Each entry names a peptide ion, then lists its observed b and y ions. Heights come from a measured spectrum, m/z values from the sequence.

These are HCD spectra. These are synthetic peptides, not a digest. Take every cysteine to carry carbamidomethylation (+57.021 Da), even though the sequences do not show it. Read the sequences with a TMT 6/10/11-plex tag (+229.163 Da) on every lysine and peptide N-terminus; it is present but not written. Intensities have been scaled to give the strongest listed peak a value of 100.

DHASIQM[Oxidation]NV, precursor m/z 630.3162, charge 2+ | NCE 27
BEGIN PEAKS
232.129 <22> <y2>
320.666 <5> <b4(2+)>
379.165 <40> <y3>
441.238 <60> <b6(2+)>
482.256 <10> <b2>
507.223 <23> <y4>
514.755 <100> <b7(2+)>
553.293 <18> <b3>
571.777 <97> <b8(2+)>
640.325 <26> <b4>
753.409 <50> <b5>
881.468 <64> <b6>
1028.503 <13> <b7>
END PEAKS

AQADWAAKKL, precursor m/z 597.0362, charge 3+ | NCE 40
BEGIN PEAKS
301.207 <30> <b1>
423.812 <6> <y3(2+)>
429.266 <25> <b2>
459.331 <13> <y4(2+)>
489.360 <22> <y2>
494.850 <11> <y5(2+)>
500.303 <12> <b3>
587.889 <71> <y6(2+)>
615.330 <100> <b4>
645.403 <7> <y7(2+)>
650.874 <14> <b8(2+)>
680.921 <11> <y8(2+)>
744.951 <17> <y9(2+)>
801.409 <17> <b5>
846.618 <6> <y3>
872.446 <16> <b6>
917.655 <11> <y4>
943.484 <7> <b7>
988.692 <9> <y5>
1360.835 <3> <y8>
END PEAKS

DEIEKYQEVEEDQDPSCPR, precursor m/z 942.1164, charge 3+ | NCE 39
BEGIN PEAKS
175.119 <3> <y1>
272.172 <7> <y2>
345.197 <9> <b1>
432.202 <2> <y3>
474.240 <11> <b2>
537.316 <8> <b5(2+)>
587.324 <4> <b3>
616.287 <100> <y5>
618.847 <6> <b6(2+)>
682.877 <10> <b7(2+)>
716.366 <6> <b4>
731.314 <1> <y6>
747.398 <16> <b8(2+)>
796.932 <5> <b9(2+)>
859.373 <7> <y7>
861.454 <6> <b10(2+)>
925.975 <3> <b11(2+)>
974.400 <2> <y8>
983.488 <7> <b12(2+)>
1047.518 <1> <b13(2+)>
1103.442 <2> <y9>
1105.031 <7> <b14(2+)>
1232.485 <2> <y10>
1331.553 <1> <y11>
END PEAKS

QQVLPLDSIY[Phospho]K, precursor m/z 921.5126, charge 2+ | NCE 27
BEGIN PEAKS
358.229 <20> <b1>
376.276 <15> <y1>
486.287 <17> <b2>
585.356 <46> <b3>
619.305 <12> <y2>
698.440 <100> <b4>
732.389 <3> <y3>
819.422 <71> <y4>
908.577 <10> <b6>
934.448 <9> <y5>
1023.604 <52> <b7>
1047.532 <4> <y6>
1110.636 <2> <b8>
1144.585 <67> <y7>
1223.720 <4> <b9>
1257.669 <19> <y8>
1356.738 <5> <y9>
1466.749 <3> <b10>
END PEAKS

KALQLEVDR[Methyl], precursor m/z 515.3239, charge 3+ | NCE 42
BEGIN PEAKS
189.135 <100> <y1>
294.218 <19> <b1(2+)>
304.162 <4> <y2>
329.736 <30> <b2(2+)>
386.278 <27> <b3(2+)>
403.230 <19> <y3>
450.308 <64> <b4(2+)>
506.850 <21> <b5(2+)>
532.273 <12> <y4>
571.371 <44> <b6(2+)>
587.428 <8> <b1>
620.905 <4> <b7(2+)>
645.357 <18> <y5>
678.419 <15> <b8(2+)>
771.549 <3> <b3>
773.415 <10> <y6>
886.499 <7> <y7>
899.608 <3> <b4>
957.536 <14> <y8>
1141.734 <2> <b6>
END PEAKS

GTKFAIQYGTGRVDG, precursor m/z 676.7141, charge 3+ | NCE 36
BEGIN PEAKS
191.066 <7> <y2>
287.192 <6> <b1>
290.135 <4> <y3>
373.252 <13> <b3(2+)>
388.239 <4> <b2>
446.786 <30> <b4(2+)>
482.305 <100> <b5(2+)>
503.257 <6> <y5>
538.847 <65> <b6(2+)>
602.876 <81> <b7(2+)>
604.305 <2> <y6>
661.326 <28> <y7>
684.408 <24> <b8(2+)>
712.919 <17> <b9(2+)>
763.443 <9> <b10(2+)>
791.953 <9> <b11(2+)>
820.952 <4> <y13(2+)>
824.390 <31> <y8>
871.475 <4> <y14(2+)>
892.566 <4> <b4>
919.538 <4> <b13(2+)>
952.448 <24> <y9>
963.603 <6> <b5>
1065.532 <15> <y10>
1076.687 <4> <b6>
1136.569 <7> <y11>
1283.638 <6> <y12>
END PEAKS